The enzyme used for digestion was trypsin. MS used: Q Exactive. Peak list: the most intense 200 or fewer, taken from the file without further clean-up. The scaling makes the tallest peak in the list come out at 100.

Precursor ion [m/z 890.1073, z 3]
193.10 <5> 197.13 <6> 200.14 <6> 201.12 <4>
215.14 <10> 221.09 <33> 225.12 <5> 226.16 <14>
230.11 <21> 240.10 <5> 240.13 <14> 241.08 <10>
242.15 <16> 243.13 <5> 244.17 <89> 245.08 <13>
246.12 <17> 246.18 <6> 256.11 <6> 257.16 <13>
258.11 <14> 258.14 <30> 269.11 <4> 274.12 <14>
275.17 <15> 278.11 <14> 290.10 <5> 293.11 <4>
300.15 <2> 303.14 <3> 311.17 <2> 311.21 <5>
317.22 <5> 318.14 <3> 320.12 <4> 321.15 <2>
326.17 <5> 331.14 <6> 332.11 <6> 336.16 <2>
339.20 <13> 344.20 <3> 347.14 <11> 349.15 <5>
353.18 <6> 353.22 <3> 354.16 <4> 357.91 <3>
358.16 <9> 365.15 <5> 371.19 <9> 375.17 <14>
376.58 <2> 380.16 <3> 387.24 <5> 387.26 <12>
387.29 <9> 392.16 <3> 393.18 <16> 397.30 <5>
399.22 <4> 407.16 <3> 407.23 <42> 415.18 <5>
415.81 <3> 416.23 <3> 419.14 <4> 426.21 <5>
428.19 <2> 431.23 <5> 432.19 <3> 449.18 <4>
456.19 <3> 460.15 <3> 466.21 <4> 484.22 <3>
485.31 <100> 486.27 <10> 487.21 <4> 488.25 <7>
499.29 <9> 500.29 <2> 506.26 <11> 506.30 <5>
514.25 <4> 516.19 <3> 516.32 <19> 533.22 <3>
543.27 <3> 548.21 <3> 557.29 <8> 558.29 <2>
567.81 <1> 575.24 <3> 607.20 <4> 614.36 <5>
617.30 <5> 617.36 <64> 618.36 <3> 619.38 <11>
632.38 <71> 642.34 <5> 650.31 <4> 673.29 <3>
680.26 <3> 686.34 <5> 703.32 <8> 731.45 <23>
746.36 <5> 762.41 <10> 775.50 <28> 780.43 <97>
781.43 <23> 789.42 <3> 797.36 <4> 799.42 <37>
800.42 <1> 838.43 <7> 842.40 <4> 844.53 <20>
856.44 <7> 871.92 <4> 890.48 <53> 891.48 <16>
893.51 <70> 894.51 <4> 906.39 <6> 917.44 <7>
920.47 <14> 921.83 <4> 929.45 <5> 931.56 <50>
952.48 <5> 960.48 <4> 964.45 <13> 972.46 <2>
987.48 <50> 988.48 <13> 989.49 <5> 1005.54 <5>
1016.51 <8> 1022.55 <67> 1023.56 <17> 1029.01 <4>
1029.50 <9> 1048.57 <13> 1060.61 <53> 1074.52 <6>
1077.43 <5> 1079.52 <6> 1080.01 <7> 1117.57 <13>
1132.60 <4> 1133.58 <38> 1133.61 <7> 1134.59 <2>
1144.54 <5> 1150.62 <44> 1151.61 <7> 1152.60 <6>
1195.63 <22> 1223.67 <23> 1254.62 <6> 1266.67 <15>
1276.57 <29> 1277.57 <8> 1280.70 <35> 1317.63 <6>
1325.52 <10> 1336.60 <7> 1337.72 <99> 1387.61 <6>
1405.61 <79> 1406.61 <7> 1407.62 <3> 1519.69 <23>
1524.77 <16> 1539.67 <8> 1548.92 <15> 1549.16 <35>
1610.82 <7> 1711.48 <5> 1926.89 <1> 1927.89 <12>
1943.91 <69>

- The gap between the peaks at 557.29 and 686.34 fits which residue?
  Gap of 129.05 observed, consistent with residue mass 129.04 for glutamate (E).

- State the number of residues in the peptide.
  Its length is 23 residues.

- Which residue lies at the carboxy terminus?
  That is lysine (K).

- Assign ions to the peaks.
  b2 200.14, y2-H2O 257.16, y2-NH3 258.14, y2 275.17, int SSD 290.10, int ELG 300.15, int SDE 332.11, int EIQ-H2O 353.18, int LED 358.16, int EIQ 371.19, int YTQ-H2O 375.17, int YTQ 393.18, int DELG 415.18, int SSDE 419.14, int LEDE 487.21, y4-NH3 499.29, y4-NH3 M+1 500.29, int IYTQ 506.26, y4 516.32, b5 557.29, y5 617.36, y5 M+1 618.36, b6 686.34, b13^2+ 703.32, y6-H2O 762.41, y6 780.43, y6 M+1 781.43, b7 799.42, b7 M+1 800.42, b8-H2O 838.43, b8 856.44, y7 893.51, y7 M+1 894.51, b9 987.48, b9 M+1 988.48, b9 M+2 989.49, y8 1022.55, y8 M+1 1023.56, b10 1074.52, y9-H2O 1132.60, y9-NH3 1133.58, y9-NH3 M+1 1134.59, y9 1150.62, y9 M+1 1151.61, b12 1276.57, b12 M+1 1277.57, b13-H2O 1387.61, b13 1405.61, b13 M+1 1406.61, b13 M+2 1407.62

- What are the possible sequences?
  AKLEDELGMSSDEIQEIYTQIQK
Chance of being right: 99%
Probable co-eluting peptide: YGGSFTISNSMEEAFKDADIVYPK/3 at m/z 890.42, with b2 221.09, y2 244.17, b3 278.11, b4 365.15, y3 407.23, y4 506.30, y5 619.38, y8 920.47, y9 1048.57, y10 1195.63, y11 1266.67, y13 1524.77, y17 1943.91